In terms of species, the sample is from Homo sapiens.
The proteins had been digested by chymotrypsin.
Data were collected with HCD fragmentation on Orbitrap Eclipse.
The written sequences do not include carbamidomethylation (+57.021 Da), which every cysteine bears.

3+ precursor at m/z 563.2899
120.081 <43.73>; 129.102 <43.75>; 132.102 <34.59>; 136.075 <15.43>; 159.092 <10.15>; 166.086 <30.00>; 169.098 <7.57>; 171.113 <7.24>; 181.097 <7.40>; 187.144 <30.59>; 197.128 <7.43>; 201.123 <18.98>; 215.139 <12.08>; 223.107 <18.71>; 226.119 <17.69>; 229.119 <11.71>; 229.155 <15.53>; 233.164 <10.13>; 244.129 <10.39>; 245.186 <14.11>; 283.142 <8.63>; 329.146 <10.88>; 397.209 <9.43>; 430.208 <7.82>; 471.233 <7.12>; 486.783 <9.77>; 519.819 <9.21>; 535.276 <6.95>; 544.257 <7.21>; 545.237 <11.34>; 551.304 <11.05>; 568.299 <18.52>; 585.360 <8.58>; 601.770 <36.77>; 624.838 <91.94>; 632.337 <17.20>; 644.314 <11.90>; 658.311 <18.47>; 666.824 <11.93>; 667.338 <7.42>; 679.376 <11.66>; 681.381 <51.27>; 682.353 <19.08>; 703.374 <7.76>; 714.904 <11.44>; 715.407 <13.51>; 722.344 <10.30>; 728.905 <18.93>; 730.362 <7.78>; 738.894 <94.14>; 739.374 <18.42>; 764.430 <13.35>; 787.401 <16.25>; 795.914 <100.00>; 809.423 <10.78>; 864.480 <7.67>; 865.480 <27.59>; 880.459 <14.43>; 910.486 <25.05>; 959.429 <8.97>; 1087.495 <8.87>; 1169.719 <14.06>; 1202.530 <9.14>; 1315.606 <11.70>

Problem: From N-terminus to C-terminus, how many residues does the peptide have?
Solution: Length: 14 residues.

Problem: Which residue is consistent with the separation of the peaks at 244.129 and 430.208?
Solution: The two peaks differ by 186.079; this matches tryptophan (W), residue mass 186.079.

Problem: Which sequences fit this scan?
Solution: {"DKWDGKDLEDLQIL": "almost certain"}

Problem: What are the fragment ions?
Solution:
mz,ion
132.102,y1
159.092,imm W
226.119,b2-18
244.129,b2
245.186,y2
430.208,b3
544.257,b9(2+)
545.237,b4
601.770,b10(2+)
658.311,b11(2+)
722.344,b12(2+)
1087.495,b9
1202.530,b10
1315.606,b11

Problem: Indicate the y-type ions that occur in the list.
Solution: y1 and y2.